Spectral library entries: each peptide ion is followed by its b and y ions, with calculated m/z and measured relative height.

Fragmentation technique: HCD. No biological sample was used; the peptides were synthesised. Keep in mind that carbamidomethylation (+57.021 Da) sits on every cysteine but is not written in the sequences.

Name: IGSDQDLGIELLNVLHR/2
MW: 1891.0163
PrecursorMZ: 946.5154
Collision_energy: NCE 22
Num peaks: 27
171.1128 33 b(2)
175.1190 717 y(1)
258.1448 22 b(3)
312.1779 760 y(2)
373.1718 119 b(4)
425.2619 869 y(3)
501.2303 174 b(5)
524.3303 271 y(4)
616.2573 923 b(6)
638.3733 695 y(5)
638.8904 54 y(11)²⁺
729.3414 423 b(7)
751.4573 478 y(6)
760.4332 901 y(13)²⁺
786.3629 217 b(8)
817.9467 174 y(14)²⁺
861.4626 380 y(15)²⁺
864.5414 565 y(7)
889.9734 239 y(16)²⁺
899.4469 467 b(9)
993.5840 999 y(8)
1028.4895 261 b(10)
1163.6896 934 y(10)
1254.6576 174 b(12)
1276.7736 413 y(11)
1467.7689 185 b(14)
1717.9119 163 b(16)

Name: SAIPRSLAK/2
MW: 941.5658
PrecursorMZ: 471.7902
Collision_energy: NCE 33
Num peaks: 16
147.1128 230 y(1)
159.0764 150 b(2)
218.1499 70 y(2)
272.1605 40 b(3)
336.2136 150 y(6)²⁺
392.7556 110 y(7)²⁺
418.2660 20 y(4)
428.2742 30 y(8)²⁺
525.3143 90 b(5)
574.3671 20 y(5)
612.3464 40 b(6)
671.4199 999 y(6)
725.4304 90 b(7)
784.5040 140 y(7)
796.4676 150 b(8)
855.5411 20 y(8)

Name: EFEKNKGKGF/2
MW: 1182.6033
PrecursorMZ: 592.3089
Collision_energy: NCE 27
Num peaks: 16
166.0863 210 y(1)
223.1077 276 y(2)
277.1183 683 b(2)
351.2027 394 y(3)
389.7321 289 y(7)²⁺
406.1609 302 b(3)
408.2242 434 y(4)
454.2534 394 y(8)²⁺
481.2587 999 b(8)²⁺
509.7694 868 b(9)²⁺
527.7877 907 y(9)²⁺
536.3191 460 y(5)
650.3621 644 y(6)
776.3937 381 b(6)
778.4570 986 y(7)
907.4996 552 y(8)

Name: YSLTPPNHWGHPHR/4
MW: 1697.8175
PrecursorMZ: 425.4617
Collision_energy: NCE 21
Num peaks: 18
137.0817 30 y(3)³⁺
175.1190 30 y(1)
205.1190 70 y(3)²⁺
251.1026 140 b(2)
379.8531 30 y(9)³⁺
395.1988 20 y(6)²⁺
409.2306 60 y(3)
412.2041 999 y(10)³⁺
445.8866 320 y(11)³⁺
463.7282 30 y(7)²⁺
465.2344 20 b(4)
483.5813 50 y(12)³⁺
512.5920 100 y(13)³⁺
520.7497 20 y(8)²⁺
569.2761 200 y(9)²⁺
617.8025 779 y(10)²⁺
645.8044 20 b(11)²⁺
668.3263 230 y(11)²⁺